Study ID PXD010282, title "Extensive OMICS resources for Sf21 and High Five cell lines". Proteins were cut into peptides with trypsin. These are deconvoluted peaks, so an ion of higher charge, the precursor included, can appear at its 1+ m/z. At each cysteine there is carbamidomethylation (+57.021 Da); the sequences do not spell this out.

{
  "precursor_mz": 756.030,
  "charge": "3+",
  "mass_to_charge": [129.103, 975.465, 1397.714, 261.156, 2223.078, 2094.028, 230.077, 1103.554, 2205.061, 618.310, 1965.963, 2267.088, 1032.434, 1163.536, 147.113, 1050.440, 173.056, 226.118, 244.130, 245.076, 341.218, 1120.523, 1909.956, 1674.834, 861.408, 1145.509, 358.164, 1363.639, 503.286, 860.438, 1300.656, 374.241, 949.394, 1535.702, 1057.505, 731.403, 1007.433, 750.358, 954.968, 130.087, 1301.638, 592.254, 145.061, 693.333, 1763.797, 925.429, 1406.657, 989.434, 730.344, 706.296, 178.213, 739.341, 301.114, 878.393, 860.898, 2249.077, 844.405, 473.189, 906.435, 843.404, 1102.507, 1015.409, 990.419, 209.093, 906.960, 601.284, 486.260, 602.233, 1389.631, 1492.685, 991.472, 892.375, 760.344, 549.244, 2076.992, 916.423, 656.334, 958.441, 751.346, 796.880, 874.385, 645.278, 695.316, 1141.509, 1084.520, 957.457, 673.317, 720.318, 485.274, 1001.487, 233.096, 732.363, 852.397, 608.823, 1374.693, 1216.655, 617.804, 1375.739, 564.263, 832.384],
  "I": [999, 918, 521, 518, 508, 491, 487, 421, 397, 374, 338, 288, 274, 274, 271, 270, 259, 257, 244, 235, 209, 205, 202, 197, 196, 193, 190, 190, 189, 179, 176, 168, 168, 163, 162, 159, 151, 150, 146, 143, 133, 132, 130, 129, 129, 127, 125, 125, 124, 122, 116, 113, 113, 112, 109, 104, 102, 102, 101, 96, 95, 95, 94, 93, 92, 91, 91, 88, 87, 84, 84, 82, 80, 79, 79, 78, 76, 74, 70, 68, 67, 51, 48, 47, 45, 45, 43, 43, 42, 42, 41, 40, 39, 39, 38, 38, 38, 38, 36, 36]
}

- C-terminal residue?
  Lysine, written K.

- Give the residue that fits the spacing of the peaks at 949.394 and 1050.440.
  It works out to 101.046, which fits threonine (T) (residue mass 101.048).

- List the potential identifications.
  #1 [Carbamyl]-EGAGPHNWGTLKDEIDELNK (confidence 90%)

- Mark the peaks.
  129.103 -> y1-H2O, 975.465 -> y8, 261.156 -> y2, 2094.028 -> y19, 230.077 -> b2, 1103.554 -> y9, 618.310 -> y5, 1965.963 -> y17, 1032.434 -> b10-H2O, 1163.536 -> b11, 147.113 -> y1, 1050.440 -> b10, 173.056 -> b1, 226.118 -> int(AGP), 244.130 -> y2-NH3, 245.076 -> int(DE), 1674.834 -> y14, 1145.509 -> b11-H2O, 358.164 -> int(DEI), 503.286 -> y4, 860.438 -> y7, 1300.656 -> y11-NH3, 374.241 -> y3, 949.394 -> b9, 1535.702 -> b14, 731.403 -> y6, 750.358 -> parent-NH3+++, 954.968 -> y16++, 130.087 -> y1-NH3, 592.254 -> b6, 145.061 -> a1, 1763.797 -> b16, 1406.657 -> b13, 706.296 -> b7, 301.114 -> b3, 844.405 -> y7-NH3 13C, 473.189 -> int(DEID), 906.435 -> y15++, 843.404 -> y7-NH3, 601.284 -> y5-NH3, 486.260 -> y4-NH3, 1389.631 -> b13-NH3, 892.375 -> b8, 2076.992 -> y19-NH3, 958.441 -> y8-NH3, 695.316 -> b13-NH3++, 957.457 -> y8-H2O, 485.274 -> y4-H2O, 608.823 -> y10++, 1374.693 -> y12, 1216.655 -> y10

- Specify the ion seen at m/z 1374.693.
  m/z 1374.693: y12, the last 12 residues (GTLKDEIDELNK), charge 1+.